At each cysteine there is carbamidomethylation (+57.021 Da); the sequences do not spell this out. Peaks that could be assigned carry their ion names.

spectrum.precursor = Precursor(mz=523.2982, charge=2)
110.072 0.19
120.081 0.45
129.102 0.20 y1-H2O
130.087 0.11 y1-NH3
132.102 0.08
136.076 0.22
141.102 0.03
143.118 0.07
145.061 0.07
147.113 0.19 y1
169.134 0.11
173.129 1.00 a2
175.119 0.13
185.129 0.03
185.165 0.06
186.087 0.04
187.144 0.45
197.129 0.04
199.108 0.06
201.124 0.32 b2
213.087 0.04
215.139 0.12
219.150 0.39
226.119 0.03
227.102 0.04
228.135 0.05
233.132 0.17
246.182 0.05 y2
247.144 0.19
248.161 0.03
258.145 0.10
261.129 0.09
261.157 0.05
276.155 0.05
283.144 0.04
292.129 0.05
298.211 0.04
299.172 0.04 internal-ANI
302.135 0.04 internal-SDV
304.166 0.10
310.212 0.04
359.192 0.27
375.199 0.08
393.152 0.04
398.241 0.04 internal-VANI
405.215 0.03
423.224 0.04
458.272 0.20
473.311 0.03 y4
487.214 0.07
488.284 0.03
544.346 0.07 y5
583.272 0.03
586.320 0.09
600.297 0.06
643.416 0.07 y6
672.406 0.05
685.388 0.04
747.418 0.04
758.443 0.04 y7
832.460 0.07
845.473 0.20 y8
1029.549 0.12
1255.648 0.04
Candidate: SLSDVANIVK
Confidence: 0.99
Explained intensity: 33% | Bond coverage: 7 of 9

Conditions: Organisms in this study: Spodoptera frugiperda and Trichoplusia ni. The sample: strain: Sf21; material: cells; extract: tryptic peptides, high pH reversed-phase prefractionated; method: MaxQuant Andromeda peak list, HCD FTMS. Proteins were digested with trypsin. The software merged each recognised isotope cluster into one peak at charge 1.